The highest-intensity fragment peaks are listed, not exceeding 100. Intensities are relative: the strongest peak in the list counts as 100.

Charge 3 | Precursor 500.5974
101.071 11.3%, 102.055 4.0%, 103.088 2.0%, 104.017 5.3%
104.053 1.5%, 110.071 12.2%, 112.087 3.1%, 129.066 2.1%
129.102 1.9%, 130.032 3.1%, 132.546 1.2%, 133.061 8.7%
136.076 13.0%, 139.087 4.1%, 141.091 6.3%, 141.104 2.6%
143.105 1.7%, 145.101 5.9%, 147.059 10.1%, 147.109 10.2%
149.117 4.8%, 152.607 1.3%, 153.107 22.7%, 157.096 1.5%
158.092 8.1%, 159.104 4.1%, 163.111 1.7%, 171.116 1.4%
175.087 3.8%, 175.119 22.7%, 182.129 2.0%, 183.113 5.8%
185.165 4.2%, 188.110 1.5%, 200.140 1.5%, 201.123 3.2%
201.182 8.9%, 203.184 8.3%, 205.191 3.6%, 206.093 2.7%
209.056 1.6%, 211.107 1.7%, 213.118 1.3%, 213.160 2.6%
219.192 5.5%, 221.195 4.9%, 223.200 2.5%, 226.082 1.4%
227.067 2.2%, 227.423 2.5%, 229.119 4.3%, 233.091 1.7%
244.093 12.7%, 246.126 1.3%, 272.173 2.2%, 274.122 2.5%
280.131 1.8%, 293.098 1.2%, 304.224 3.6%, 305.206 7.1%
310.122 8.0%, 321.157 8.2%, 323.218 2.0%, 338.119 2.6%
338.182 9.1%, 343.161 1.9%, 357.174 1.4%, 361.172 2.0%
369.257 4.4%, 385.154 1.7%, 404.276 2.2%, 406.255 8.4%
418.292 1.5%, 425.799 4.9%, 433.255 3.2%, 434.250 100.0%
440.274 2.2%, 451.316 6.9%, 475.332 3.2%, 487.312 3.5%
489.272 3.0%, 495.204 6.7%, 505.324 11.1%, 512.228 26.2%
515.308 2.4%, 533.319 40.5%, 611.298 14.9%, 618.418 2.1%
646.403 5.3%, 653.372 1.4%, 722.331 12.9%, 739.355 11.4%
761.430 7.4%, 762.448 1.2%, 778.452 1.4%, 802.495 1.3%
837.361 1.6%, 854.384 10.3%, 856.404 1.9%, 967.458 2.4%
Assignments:
ion	m/z
y1	175.119
y2	338.182
y3	512.228
y4	611.298
y5	739.355
y6	854.384
y7	967.458
b1	434.250
b2	533.319
b3	646.403
b4	761.430
y1-17	158.092
y2-17	321.157
y3-17	495.204
y5-17	722.331
y6-17	837.361
b2-18	515.308
a1	406.255
a2	505.324
a3	618.418
int. VL-28	185.165
int. LD-28	201.123
int. VL	213.160
int. LD	229.119
int. DQ	244.093
int. VC[+71.0371]-28	246.126
int. VC[+71.0371]	274.122
int. C[+71.0371]Y-28	310.122
int. C[+71.0371]Y	338.119
int. DQV	343.161
int. LDQ	357.174
imm(Q)	101.071
imm(E)	102.055
imm(R-17)	112.087
imm(Y)	136.076
Proposed sequence: [+304.2054]-EVLDQVC[+71.0371]YR - very likely
Mods: an iTRAQ 8-plex tag on the N-terminus and propionamide on C7
Theoretical neutral mass: 1498.7757 Da
Error: -3.5 ppm
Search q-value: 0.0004
Protein match: Splicing factor 3A subunit 1 (SF3A1, A0A452F5T9)
Taxon: Capra hircus
Order taken from the database: none

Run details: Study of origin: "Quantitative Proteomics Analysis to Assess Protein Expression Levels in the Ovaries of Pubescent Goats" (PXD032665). Organism of origin: Capra hircus. Sample conditions: strain: Anhui white goat; material: ovary; itraq mix: prepubertal and pubertal ovaries. Cleaved with trypsin. Recorded on Q Exactive HF.